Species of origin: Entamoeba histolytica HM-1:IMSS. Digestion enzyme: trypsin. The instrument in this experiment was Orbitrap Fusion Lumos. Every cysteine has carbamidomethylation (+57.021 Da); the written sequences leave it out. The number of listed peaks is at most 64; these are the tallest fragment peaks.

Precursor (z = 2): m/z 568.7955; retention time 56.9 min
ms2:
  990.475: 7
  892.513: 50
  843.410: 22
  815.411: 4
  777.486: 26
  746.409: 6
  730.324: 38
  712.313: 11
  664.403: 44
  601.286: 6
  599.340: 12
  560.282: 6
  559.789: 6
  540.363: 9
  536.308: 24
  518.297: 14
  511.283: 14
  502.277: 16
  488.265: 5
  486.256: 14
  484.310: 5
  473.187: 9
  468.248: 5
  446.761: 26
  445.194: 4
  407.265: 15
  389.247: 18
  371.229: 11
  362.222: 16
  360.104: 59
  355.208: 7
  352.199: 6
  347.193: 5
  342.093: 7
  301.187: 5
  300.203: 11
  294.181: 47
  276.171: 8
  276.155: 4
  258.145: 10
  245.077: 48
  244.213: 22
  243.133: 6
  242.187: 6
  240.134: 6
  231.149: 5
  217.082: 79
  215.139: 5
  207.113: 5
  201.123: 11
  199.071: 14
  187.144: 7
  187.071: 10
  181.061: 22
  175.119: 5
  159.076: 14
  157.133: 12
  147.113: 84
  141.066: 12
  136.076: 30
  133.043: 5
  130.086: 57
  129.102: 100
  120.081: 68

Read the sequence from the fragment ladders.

The neutral mass calculated from the precursor m/z 568.7955 and charge 2+ is 1135.576 Da.

Reading the y ions from the C-terminus, with water plus a proton (19.018) as the start:
y1 147.113: +128.095 = K
y2 294.181: +147.068 = F
y3 407.265: +113.084 = L/I
y4 536.308: +129.043 = E
y5 664.403: +128.095 = K
y6 777.486: +113.083 = L/I
y7 892.513: +115.027 = D
Spacing between the final y ion and MH+: 244.07 = possibly D + E, or M(+15.99) + P (order not shown)

b ladder as read from the N-terminus, with a proton (1.007) as the base:
b2 245.077: +244.070 = possibly D + E, or M(+15.99) + P (order not shown)
b3 360.104: +115.027 = D
b4 473.187: +113.083 = L/I
b5 601.286: +128.099 = K
b6 730.324: +129.038 = E
b7 843.410: +113.086 = L/I
b8 990.475: +147.065 = F
MH+ minus water minus the last b ion: 128.10 = K

Result: <gap 244.070>DLKELFK, incomplete where a mass is shown. Each L may be isoleucine.

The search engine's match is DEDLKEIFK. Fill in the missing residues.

- DE: calculated 244.070, observed 244.070
Its calculated mass is 1135.576 Da, and the precursor gives 1135.576.

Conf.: high
Fragment ions: immonium F at 120.081, y1-H2O at 129.102, y1-NH3 at 130.086, y1 at 147.113, internal EI-CO at 215.139, a2 at 217.082, internal KE-H2O at 240.134, internal LK at 242.187, internal EI at 243.133, b2 at 245.077, internal KE at 258.145, y2-H2O at 276.171, y2 at 294.181, b3-H2O at 342.093, b3 at 360.104, internal LKE at 371.229, y6 2+ at 389.247, y3 at 407.265, a4 at 445.194, y7 2+ at 446.761, b4 at 473.187, internal LKEI at 484.310, internal EDLK at 486.256, y8-H2O 2+ at 502.277, y8 2+ at 511.283, y4-H2O at 518.297, y4 at 536.308, prec-H2O 2+ at 559.789, prec-NH3 2+ at 560.282, b5 at 601.286, y5 at 664.403, b6-H2O at 712.313, b6 at 730.324, y6 at 777.486, a7 at 815.411, b7 at 843.410, y7 at 892.513, b8 at 990.475